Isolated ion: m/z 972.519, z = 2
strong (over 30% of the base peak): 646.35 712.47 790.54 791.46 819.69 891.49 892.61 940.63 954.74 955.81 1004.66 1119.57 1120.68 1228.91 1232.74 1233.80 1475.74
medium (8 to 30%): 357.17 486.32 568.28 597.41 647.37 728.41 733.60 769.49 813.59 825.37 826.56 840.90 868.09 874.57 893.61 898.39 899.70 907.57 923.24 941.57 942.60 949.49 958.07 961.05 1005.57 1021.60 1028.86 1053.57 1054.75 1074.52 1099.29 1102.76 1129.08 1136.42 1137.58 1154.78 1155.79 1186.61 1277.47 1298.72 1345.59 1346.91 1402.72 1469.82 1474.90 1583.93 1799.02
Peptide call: IQDIEIIDLTGSGNNTLK
P(correct): 0.80
Alternative assignments: IQDIEIIDITGSGNNTLK [0.20]
The I/L forms fit the peaks equally well.
Measured neutral mass: 1943.023 Da
Ion assignments, taking the likeliest candidate: 646.35 y6+, 733.60 y7+, 790.54 y8+, 891.49 y9+, 1004.66 y10+, 1119.57 y11+, 1232.74 y12+, 1345.59 y13+, 1474.90 y14+, 357.17 b3+, 712.47 b6+, 825.37 b7+, 940.63 b8+, 1053.57 b9+, 1154.78 b10+, 1298.72 b12+, 1469.82 b14+, 1583.93 b15+, 874.57 y9-NH3+, 647.37 y6+ 13C, 791.46 y8+ 13C, 826.56 b7+ 13C, 941.57 b8+ 13C, 1005.57 y10+ 13C, 1054.75 b9+ 13C

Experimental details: Organisms in this study: Bathymodiolus thermophilus and Bathymodiolus azoricus. Protease: trypsin. MS2 resolution: low (0.5 m/z tolerance).